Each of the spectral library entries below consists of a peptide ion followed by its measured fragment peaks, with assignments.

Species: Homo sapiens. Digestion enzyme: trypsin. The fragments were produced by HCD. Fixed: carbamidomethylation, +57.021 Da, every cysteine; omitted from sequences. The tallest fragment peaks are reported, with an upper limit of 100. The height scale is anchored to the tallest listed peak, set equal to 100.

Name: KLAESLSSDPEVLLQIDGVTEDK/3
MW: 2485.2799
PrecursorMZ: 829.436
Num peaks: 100
173.129 2 int SL-CO
183.150 2
185.165 2
197.129 3
199.108 9 int PE-CO
199.181 6 int LL-CO
201.124 6 int SL
213.087 3 int DP
214.156 3 int LQ-CO
225.123 5
226.119 2
227.102 17 int PE
227.176 5 int LL
242.149 16 int LQ
244.165 3
262.140 20 y2
267.116 2
279.171 3
295.110 2
326.174 10
338.114 3
355.161 2
355.234 6 int LLQ
357.177 2 int QID
373.170 10 y3-H2O
391.183 8 y3
397.173 3
442.266 8 b4
468.248 3
492.230 49 y4
493.744 8 y9-H2O++
496.244 3
514.768 8 b10++
579.289 24 b11++
583.342 2
591.300 3 y5
615.326 3
619.819 6 b12-H2O++
624.365 2
628.821 24 b12++
634.302 3
642.386 14 b6
648.320 58 y6
668.357 3
676.366 2
685.362 17 b13++
721.350 2
728.350 3
729.413 6 b7
741.891 4
742.405 6
745.338 3 y7-H2O
747.350 2
752.257 2
763.346 77 y7
769.391 2
772.382 3
793.757 3
798.431 6 b8-H2O
817.422 3
822.919 2
826.834 2
848.418 3
858.413 7 y8-H2O
860.423 3
865.419 2
876.431 88 y8
882.450 2
885.462 3
913.464 11 b9-H2O
928.471 3
931.473 77 b9
941.051 6
969.468 3
986.476 18 y9-H2O
987.465 54 y9-NH3
1004.491 73 y9
1015.476 3
1029.526 2
1040.493 6
1044.550 3
1061.378 4
1082.545 9
1117.575 64 y10
1128.535 6
1129.553 5
1131.587 3
1139.558 6 b11-H2O
1157.569 100 b11
1215.625 3
1230.657 36 y11
1238.626 3 b12-H2O
1256.635 76 b12
1267.587 3
1329.733 7 y12
1351.730 3
1369.722 30 b13
1482.812 18 b14
1483.796 9
1610.866 3 b15
Probability: 99%

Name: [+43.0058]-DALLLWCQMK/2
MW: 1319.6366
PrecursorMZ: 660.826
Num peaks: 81
101.071 7 immonium Q
102.055 3
104.053 2 immonium M
110.071 11
120.081 24
125.867 1
129.102 15 y1-H2O
130.065 2
130.087 10 y1-NH3
131.045 2 a1
133.043 3 immonium C(cam)
136.076 10
141.066 2
141.102 2
147.113 16 y1
157.097 2
157.133 2 int AL-CO
159.040 9 b1
159.092 6 immonium W
173.129 2
178.065 2
184.072 2
185.129 3 int AL
187.072 2
199.181 15 int LL-CO
201.123 3
202.083 8 a2
212.066 3 b2-H2O
215.138 2
225.124 2
226.119 10
227.176 7 int LL
230.077 83 b2
243.133 3
244.128 3
244.166 4
260.105 2 int QM
272.177 2 int LW-CO
278.153 7 y2
289.097 9 int CQ
297.157 3
298.213 3 int ALL
300.170 2 int LW
310.740 2
315.165 28 a3
325.151 3 b3-H2O
343.161 100 b3
347.118 4 int WC
388.202 9 y3-H2O
389.186 7 y3-NH3
406.211 10 y3
414.311 2
420.138 3 int CQM
456.245 42 b4
460.199 2 int LWC
463.273 2
475.175 8 int WCQ
533.290 3
542.236 2
547.251 2
549.216 3 y4-NH3
566.242 33 y4
569.329 7 b5
588.260 2 int LWCQ
631.966 2
651.356 2
691.080 2
712.438 2
735.295 3 y5-NH3
752.321 66 y5
782.396 2
791.427 2
833.453 2
865.406 64 y6
878.456 3
920.491 2
944.503 2
961.494 4
978.490 35 y7
980.484 6
1091.558 2
Probability: 99%

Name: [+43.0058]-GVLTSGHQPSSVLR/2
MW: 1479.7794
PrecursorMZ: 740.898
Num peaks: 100
102.056 6
110.071 14 immonium H
120.081 9
129.102 16
130.087 4
133.043 3
136.076 37
147.113 11
157.097 8
159.077 8
172.108 6 a2
175.119 25 y1
179.081 14
200.103 57 b2
201.124 3
204.135 6
207.076 25
215.139 19 int LT
221.092 3
228.135 8
231.170 6
243.134 18
285.193 9 a3
288.203 8 y2
293.114 8
299.062 15
313.187 31 b3
336.119 45
359.030 8
389.216 7
396.226 9 b4-H2O
414.235 22 b4
415.037 4
421.211 5
449.202 40
462.256 13 y8++
470.172 9
483.258 9 b5-H2O
486.218 7
490.765 6 y9++
534.285 17 y10++
552.311 20
562.288 8
582.278 4
584.808 34 y11++
587.319 3
596.842 7
600.273 8
631.317 7
633.329 8
637.330 3
641.350 32 y12++
644.831 15 b13-H2O++
652.329 8
658.388 100 y6
660.384 3
667.348 7 a7
683.357 4
690.885 10 y13++
695.347 18 b7
701.372 16
710.379 3
710.885 8
712.371 9
717.392 6
719.396 89
731.893 23 precursor-H2O++
732.387 50 precursor-NH3++
757.390 6
762.380 7
765.896 6
780.395 7
785.389 7
786.448 40 y7
794.403 16
806.384 4 b8-NH3
823.404 39 b8
830.365 7
866.434 9
875.931 6
884.432 7
899.391 7
917.394 50
923.512 21 y8
976.487 10
980.526 30 y9
996.502 6
1030.482 26
1060.535 4
1067.559 33 y10
1109.523 7
1111.571 3
1143.563 10
1144.532 7
1168.606 39 y11
1252.582 7
1281.688 6 y12
1282.689 7 y12 isotope
1306.661 4
1307.662 4
Probability: 99%

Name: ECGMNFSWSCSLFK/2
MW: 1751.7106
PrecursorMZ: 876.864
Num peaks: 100
129.066 17
129.102 39 y1-H2O
130.087 16 y1-NH3
133.043 5 immonium C(cam)
136.076 16
141.102 5
147.077 5
147.113 24 y1
155.082 10
159.092 10 immonium W
169.098 6
169.134 15
181.061 13
185.092 6
187.144 5
195.113 6
197.129 5
201.124 5 int SL
210.087 14
212.103 5
213.088 9
215.139 10
226.119 10
238.082 11
248.161 11
261.157 5
266.150 10
272.070 13 b2-H2O
290.081 16 b2
294.182 28 y2
303.112 13 int GMN
312.156 13
321.069 10
327.167 9
329.091 77 b3-H2O
341.182 7
341.219 29
347.102 29 b3
349.100 5 int CGM
358.208 20
384.133 30
407.267 11 y3
420.225 5
434.152 9 int WSC
460.132 13 b4-H2O
494.295 16 y4
574.176 10 b5-H2O
575.161 12 b5-NH3
629.325 10
654.326 25 y5
721.241 24 b6-H2O
741.360 65 y6
783.372 5
817.405 10
829.422 10
845.447 10
869.493 8
872.995 18
873.236 16
873.485 22
878.465 24
878.950 11
884.440 5
892.482 5
914.454 5
927.438 51 y7
930.480 10
961.459 6
965.474 5
985.501 18
987.518 5
992.874 5
996.471 6
1014.471 100 y8
1019.481 9
1027.793 5
1028.478 6
1028.722 9
1044.549 5
1050.484 5
1054.255 11
1054.575 5
1066.505 5
1071.510 12
1076.804 5
1087.614 7
1144.545 5
1157.571 5
1161.541 64 y9
1189.559 5
1209.710 12
1230.573 9
1258.580 14
1275.583 52 y10
1277.568 19
1354.697 11
1397.695 12
1407.616 9
1463.636 34 y12
1612.825 5
Probability: 99%